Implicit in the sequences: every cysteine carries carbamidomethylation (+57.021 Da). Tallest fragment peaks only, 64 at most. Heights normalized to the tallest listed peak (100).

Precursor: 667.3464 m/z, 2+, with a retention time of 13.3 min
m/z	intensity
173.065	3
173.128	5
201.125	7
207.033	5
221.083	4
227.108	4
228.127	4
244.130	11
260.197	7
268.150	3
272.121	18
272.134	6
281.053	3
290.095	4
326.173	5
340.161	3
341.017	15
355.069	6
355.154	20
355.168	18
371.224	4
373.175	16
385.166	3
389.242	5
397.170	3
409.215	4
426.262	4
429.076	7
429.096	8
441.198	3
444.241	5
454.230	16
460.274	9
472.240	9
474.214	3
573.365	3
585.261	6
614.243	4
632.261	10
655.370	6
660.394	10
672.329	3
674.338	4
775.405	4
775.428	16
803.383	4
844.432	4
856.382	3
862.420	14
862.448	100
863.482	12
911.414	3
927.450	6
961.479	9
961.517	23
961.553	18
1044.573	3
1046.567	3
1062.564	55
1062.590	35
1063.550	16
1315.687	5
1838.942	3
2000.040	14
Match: DGVTVSDSLAELK
Chance of being right: 0.99
Also possible: none
Modified residues: none
Molecular formula: C56H96N14O23
Theoretical neutral mass: 1332.6773 Da
Intensity explained: 54%
Species: Pseudomonas syringae
Observed mass: 1332.678 Da
Order taken from the database: D1-V3, L12-K13
Labelled peaks: 173.128 int VT-CO | 201.125 int VT | 244.130 a3 | 260.197 y2 | 272.121 b3 | 355.168 b4-H2O | 371.224 y3-H2O | 373.175 b4 | 389.242 y3 | 454.230 b5-H2O | 460.274 y4 | 472.240 b5 | 573.365 y5 | 660.394 y6 | 775.428 y7 | 844.432 y8-H2O | 862.448 y8 | 927.450 b10-H2O | 961.517 y9 | 1044.573 y10-H2O | 1062.564 y10

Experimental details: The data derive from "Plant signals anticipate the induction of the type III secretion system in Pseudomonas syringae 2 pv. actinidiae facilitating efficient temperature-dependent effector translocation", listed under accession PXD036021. The origin of the sample is Pseudomonas syringae. Digestion protease: trypsin. Tandem mass spectra were obtained on TripleTOF 5600.